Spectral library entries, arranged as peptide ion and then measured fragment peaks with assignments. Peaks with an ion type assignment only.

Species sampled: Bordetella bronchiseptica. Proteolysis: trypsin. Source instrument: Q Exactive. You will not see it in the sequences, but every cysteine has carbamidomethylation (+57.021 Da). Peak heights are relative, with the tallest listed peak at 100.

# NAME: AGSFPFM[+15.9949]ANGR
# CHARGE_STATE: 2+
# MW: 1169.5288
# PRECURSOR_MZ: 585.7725
No.,mass/charge,Relative intensity,annotation
1,101.072,7,a2
2,112.087,5,immonium R-NH3
3,120.081,100,immonium F
4,129.066,16,b2
5,158.093,6,y1-NH3
6,175.119,21,y1
7,188.102,3,a3
8,198.087,20,b3-H2O
9,216.098,24,b3
10,232.140,5,y2
11,345.155,3,b4-H2O
12,346.183,4,y3
13,372.695,5,y7-CH4SO++
14,392.164,4,int. PFM[+15.9949]
15,404.692,10,y7++
16,417.220,13,y4
17,500.258,13,y5-CH4SO
18,564.255,12,y5
19,647.325,17,y6-CH4SO
20,711.329,11,y6
21,744.379,71,y7-CH4SO
22,808.377,39,y7
23,891.450,4,y8-CH4SO
Estimated confidence: confident, 99%